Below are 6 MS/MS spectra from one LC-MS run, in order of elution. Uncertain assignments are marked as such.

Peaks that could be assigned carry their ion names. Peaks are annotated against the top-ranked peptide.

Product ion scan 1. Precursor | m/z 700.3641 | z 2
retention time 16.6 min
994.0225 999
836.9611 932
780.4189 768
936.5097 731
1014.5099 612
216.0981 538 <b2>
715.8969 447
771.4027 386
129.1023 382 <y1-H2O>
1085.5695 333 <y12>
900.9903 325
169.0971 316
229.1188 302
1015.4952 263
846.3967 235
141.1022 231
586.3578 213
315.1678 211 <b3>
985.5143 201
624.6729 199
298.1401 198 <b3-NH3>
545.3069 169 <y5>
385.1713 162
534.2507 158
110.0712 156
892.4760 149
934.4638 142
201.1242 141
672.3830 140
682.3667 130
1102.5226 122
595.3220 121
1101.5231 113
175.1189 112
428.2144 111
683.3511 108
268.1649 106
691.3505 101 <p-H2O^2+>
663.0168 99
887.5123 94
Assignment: TNVAGGNGAIGNLNK (60%)

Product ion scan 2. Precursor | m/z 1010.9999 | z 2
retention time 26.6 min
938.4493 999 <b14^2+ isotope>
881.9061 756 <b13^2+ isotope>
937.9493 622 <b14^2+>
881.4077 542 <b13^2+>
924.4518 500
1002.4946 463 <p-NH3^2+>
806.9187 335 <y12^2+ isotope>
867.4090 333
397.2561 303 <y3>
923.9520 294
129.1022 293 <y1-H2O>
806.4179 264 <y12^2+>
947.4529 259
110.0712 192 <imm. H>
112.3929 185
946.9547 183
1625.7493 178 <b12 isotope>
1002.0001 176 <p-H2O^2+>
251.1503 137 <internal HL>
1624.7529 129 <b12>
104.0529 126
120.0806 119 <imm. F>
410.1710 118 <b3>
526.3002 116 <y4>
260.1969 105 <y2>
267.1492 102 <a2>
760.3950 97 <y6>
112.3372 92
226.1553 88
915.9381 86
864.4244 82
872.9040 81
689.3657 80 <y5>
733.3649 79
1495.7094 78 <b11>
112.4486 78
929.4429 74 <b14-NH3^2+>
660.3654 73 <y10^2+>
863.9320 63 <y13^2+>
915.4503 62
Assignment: FFDYEFRKQAYEHLK (99%)
Precursor mass error: +0.5 ppm

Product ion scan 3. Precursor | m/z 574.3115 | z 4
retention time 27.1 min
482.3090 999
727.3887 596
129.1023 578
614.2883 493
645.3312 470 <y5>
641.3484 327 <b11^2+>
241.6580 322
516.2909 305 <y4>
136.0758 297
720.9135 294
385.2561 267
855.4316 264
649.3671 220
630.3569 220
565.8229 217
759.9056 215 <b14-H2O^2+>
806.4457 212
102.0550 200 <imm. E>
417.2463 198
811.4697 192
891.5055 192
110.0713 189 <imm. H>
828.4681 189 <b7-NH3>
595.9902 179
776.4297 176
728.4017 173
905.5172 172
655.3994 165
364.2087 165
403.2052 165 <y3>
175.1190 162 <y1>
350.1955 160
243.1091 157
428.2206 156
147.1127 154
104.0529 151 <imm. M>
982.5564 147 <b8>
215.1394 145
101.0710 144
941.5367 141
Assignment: DHRPLLLHPAMPASIEINNR (90%)
Precursor mass error: +2.4 ppm
Another precursor seems to contribute: AGREEALQMLEKKDTLPPIR/4 at m/z 574.57, with y3 385.2561, y4 482.3090, b6 614.2883, y7 811.4697, b8 855.4316

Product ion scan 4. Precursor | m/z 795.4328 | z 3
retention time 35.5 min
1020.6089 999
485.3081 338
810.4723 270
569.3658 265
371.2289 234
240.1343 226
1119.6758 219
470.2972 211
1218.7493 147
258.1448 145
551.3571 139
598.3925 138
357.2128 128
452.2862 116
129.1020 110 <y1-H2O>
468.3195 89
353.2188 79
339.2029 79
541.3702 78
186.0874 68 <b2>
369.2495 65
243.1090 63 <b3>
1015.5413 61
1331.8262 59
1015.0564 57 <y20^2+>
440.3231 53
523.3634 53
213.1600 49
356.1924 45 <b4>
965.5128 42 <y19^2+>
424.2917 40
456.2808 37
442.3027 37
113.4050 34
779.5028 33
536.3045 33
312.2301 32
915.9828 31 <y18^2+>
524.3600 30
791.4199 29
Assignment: NAGIVVAKTPAQMGAALAEAMKNK (90%)
Precursor mass error: +2.1 ppm
Another precursor seems to contribute: EKIVVPIPDIPQLK/2 at m/z 794.99, with b2 258.1448, b3 371.2289, b4 470.2972, y4 485.3081, b5 569.3658, y5 598.3925, b7 779.5028, y7 810.4723, y9 1020.6089, y10 1119.6758, y11 1218.7493, y12 1331.8262

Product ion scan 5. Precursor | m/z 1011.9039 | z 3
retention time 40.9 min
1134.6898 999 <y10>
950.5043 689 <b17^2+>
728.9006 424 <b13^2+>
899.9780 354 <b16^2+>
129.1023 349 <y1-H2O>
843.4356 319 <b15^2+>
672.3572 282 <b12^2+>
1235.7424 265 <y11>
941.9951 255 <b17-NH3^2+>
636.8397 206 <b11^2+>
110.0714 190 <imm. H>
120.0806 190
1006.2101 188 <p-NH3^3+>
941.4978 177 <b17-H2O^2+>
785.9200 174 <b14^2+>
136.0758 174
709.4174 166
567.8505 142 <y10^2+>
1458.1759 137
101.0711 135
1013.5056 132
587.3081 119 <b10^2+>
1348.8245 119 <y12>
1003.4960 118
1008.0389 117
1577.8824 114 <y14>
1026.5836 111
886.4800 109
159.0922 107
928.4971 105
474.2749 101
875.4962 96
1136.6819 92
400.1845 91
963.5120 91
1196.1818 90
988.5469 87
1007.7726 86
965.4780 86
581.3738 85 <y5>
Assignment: AMSKEERNKVVAINDLTPIETIAHLLK (90%)
Precursor mass error: +6.8 ppm

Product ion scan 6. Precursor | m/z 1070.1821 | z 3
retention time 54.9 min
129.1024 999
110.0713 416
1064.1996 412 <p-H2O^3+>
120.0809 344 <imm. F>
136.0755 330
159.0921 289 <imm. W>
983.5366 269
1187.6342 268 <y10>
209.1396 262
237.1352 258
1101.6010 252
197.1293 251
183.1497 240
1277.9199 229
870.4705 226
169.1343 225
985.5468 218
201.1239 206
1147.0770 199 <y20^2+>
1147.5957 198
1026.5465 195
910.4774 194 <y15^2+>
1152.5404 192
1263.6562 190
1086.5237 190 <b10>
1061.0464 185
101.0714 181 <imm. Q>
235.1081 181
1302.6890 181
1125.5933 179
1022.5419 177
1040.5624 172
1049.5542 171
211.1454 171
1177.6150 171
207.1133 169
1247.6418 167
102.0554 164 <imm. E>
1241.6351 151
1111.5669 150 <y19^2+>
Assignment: KTNDEEAQAVCEAFDAWLENTKEIVQAR (60%)

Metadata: The specimen is from Akkermansia muciniphila ATCC BAA-835. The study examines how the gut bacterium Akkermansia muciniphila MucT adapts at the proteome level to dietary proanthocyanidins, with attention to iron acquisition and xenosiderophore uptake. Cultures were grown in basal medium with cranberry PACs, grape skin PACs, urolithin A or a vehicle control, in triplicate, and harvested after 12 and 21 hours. Recorded for this sample: strain: MucT (ATCC BAA-835); material: cells; medium: basal medium; treatment: vehicle control; time: 21 h. The protein sample was treated with trypsin for digestion. The measurements used Orbitrap Exploris 480 as the mass spectrometer and HCD for fragmentation.